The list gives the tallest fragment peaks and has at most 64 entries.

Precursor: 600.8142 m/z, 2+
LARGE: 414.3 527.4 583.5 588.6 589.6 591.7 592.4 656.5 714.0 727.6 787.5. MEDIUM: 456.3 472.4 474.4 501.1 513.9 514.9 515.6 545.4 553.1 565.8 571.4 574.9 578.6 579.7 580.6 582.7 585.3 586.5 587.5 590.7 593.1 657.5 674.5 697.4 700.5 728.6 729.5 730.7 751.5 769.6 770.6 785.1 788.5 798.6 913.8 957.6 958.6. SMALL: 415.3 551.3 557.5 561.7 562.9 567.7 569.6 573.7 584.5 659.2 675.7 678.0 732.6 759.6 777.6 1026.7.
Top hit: SSLDAAELPAAR (99%)
PTMs: none
Chemical formula: C50H85N15O19
Calculated monoisotopic mass: 1199.6146 Da
Precursor mass error: -0.6 ppm
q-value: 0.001
From protein: alanine--tRNA ligase (SELMODRAFT_422552, D8SIT1)
Protein's organism: Selaginella moellendorffii
Measured neutral mass: 1199.614 Da
Order not fixed by the main ion series: L3-D4, P9-R12
What each peak is: 414.3 = y4 | 415.3 = y4 iso1 | 456.3 = b5-H2O | 474.4 = b5 | 513.9 = y10++ | 527.4 = y5 | 545.4 = b6 | 557.5 = y11++ | 591.7 = prec-H2O++ | 656.5 = y6 | 657.5 = y6 iso1 | 674.5 = b7 | 727.6 = y7 | 728.6 = y7 iso1 | 787.5 = b8 | 788.5 = b8 iso1 | 798.6 = y8 | 1026.7 = y10

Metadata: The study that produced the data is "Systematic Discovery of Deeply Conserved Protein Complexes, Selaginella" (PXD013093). The biological material was derived from Selaginella moellendorffii. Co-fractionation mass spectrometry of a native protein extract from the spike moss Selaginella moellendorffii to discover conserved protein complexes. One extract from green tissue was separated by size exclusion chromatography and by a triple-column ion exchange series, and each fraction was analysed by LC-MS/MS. The sample: run type: fraction series; material: green tissue; extract: native protein extract, size exclusion chromatography; fraction: SEC fraction 04. Protease: trypsin. Acquisition was done on Orbitrap Fusion Lumos. Fragment masses are of low resolution, good to about 0.5 m/z.